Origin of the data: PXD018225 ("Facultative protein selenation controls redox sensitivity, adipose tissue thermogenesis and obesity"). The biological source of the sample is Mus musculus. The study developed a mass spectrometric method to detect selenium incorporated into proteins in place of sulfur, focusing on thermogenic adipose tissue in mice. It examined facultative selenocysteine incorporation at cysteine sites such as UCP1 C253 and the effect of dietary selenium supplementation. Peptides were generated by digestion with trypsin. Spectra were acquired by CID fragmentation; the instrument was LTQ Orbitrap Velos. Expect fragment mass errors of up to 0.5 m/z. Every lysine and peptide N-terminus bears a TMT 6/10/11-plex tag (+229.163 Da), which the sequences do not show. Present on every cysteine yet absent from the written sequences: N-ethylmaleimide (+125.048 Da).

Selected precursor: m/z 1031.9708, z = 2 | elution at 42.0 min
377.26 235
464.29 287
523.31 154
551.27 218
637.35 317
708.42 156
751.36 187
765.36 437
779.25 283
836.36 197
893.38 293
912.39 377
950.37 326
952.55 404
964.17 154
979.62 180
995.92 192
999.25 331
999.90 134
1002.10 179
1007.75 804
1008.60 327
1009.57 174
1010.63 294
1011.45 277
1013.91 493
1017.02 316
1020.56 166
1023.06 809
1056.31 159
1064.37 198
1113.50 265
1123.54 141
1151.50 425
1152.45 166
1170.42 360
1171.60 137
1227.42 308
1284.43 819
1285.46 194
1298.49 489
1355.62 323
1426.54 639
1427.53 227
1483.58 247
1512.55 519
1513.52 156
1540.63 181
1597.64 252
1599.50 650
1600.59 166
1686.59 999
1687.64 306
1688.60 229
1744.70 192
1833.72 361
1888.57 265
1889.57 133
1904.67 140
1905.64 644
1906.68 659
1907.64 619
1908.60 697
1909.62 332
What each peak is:
- y7, 637.35
- y8, 708.42
- y9, 765.36
- y10, 912.39
- y11, 999.25
- y12, 1056.31
- y13, 1113.50
- y14, 1170.42
- y15, 1227.42
- y16, 1284.43
- y17, 1512.55
- y18, 1599.50
- y19, 1686.59
- b1, 377.26
- b2, 464.29
- b3, 551.27
- b4, 779.25
- b5, 836.36
- b6, 893.38
- b7, 950.37
- b9, 1064.37
- b10, 1151.50
- b11, 1298.49
- b12, 1355.62
- b13, 1426.54
- b14, 1483.58
- b15, 1540.63
- b16, 1597.64
- b17, 1744.70
- b19, 1888.57
- a4, 751.36
- y5 or a3, 523.31
- p-H2O++, 1023.06
- b10 13C, 1152.45
- y14 13C, 1171.60
- y16 13C, 1285.46
- b13 13C, 1427.53
- y17 13C, 1513.52
- y18 13C, 1600.59
- y19 13C, 1687.64
- b19 13C, 1889.57
Putative peptide: FSSCGGGGGSFGAGGGFGSR, 99%
Mods: only the fixed ones
Chemical formula: C85[13C]4H128N25[15N]O29S
Calculated mass: 2061.9166 Da
Precursor mass error: +5.1 ppm
Backbone bonds with an ion: 18 of 19
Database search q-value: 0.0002
Neutral mass: 2061.927 Da